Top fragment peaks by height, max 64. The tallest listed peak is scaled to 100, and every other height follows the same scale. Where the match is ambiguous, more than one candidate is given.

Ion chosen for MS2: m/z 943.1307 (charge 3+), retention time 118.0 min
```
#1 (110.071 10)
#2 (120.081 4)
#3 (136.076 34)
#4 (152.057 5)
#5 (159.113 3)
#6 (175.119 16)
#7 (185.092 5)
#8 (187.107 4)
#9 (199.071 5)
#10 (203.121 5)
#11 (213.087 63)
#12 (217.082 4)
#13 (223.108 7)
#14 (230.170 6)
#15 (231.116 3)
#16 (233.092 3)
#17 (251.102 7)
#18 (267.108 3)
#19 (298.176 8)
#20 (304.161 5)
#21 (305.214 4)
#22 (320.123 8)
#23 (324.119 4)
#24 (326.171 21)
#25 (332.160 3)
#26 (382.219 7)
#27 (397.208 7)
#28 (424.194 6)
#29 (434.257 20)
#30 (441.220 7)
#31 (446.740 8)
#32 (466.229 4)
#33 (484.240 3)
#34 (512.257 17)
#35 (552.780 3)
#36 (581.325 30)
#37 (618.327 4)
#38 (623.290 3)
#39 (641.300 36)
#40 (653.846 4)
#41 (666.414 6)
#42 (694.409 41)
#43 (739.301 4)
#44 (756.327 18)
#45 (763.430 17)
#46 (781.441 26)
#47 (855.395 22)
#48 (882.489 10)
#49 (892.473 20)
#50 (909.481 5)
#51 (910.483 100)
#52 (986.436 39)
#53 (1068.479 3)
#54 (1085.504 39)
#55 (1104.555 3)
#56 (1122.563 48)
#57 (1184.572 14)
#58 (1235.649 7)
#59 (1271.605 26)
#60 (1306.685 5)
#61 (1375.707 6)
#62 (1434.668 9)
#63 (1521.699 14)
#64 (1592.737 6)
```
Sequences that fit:
* [+304.2071]-EFLSEPDLASYSVVMVDEAHER (confidence 0.99)
Modified residues: a TMTpro tag on the N-terminus
Molecular formula: C118[13C]7H192N28[15N]2O42S
Calculated mass: 2826.3707 Da
Intensity explained: 92%
Bonds covered: 20 of 21
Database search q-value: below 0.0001
Protein: Pre-mRNA-splicing factor ATP-dependent RNA helicase DHX16 (DHX16, O60231)
Species: Homo sapiens
Observed mass: 2826.370 Da
Order taken from the database: P6-D7
Peak assignments: 910.48 = b5, 213.09 = internal PD, 1122.56 = b7, 694.41 = b3, 1085.50 = y9, 986.44 = y8, 641.30 = y5, 136.08 = immonium Y, 581.33 = b2, 1271.61 = y11, 781.44 = b4, 855.40 = y7, 326.17 = internal PDL, 434.26 = b1, 892.47 = b5-18, 756.33 = y6, 763.43 = b4-18, 512.26 = y4, 175.12 = y1, 1521.70 = y13, 1184.57 = y10, 110.07 = immonium H, 882.49 = a5, 1434.67 = y12, 1235.65 = b8, 223.11 = internal SY-28, 397.21 = internal PDLA, 251.10 = internal SY, 441.22 = y3, 1375.71 = b10-18, 424.19 = y3-17, 1592.74 = y14, 666.41 = a3, 203.12 = internal VM-28, 185.09 = internal PD-28, 199.07 = internal SE-18, 1306.69 = b9, 304.16 = y2, 120.08 = immonium F, 305.21 = tag ion, 217.08 = internal SE, 187.11 = internal SV, 739.30 = y6-17, 1104.56 = b7-18, 233.09 = internal SY-18, 484.24 = internal PDLAS, 159.11 = internal SV-28, 267.11 = internal HE, 623.29 = y5-18, 1068.48 = y9-17, 231.12 = internal VM

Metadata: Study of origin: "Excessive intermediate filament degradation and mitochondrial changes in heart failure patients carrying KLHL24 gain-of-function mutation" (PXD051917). Sample source (organism): Homo sapiens. Proteolysis was carried out with trypsin. Fragmentation: HCD; instrument: Orbitrap Exploris 480.